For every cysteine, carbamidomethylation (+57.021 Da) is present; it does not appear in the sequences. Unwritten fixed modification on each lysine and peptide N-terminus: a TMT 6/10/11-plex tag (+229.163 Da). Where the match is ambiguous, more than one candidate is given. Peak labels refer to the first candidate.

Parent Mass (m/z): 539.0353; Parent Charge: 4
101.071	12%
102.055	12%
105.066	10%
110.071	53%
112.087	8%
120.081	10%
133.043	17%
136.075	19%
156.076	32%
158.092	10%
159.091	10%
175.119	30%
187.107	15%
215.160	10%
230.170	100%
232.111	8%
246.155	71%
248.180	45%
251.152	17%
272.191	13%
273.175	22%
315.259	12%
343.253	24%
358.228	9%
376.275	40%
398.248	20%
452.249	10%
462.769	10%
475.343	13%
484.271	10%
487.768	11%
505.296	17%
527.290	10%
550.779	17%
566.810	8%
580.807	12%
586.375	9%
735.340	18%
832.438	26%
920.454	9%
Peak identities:
376.275 y1
475.343 y2
462.769 y6 2+
527.290 y7 2+
251.152 b2 2+
550.779 b7 2+
586.375 y3-NH3
484.271 b2-NH3
101.071 Imm-Q
102.055 Imm-E
112.087 Imm-R-NH3
230.170 tag ion
Best hit: RDIQENDEEAVQVK, carrying a sodium ion in place of a proton (+21.982 Da) at an undetermined site, weak, 40%
Measured neutral mass: 2152.112 Da

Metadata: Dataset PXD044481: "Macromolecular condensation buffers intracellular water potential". Sample: Mus musculus. Recorded for this sample: material: primary lung fibroblasts; tmt channels: control, hypoosmotic, hyperosmotic, low temperature, high temperature (duplicates) mixed in one run. Enzyme used for proteolysis: trypsin. Instrument = Q Exactive; fragmentation = HCD.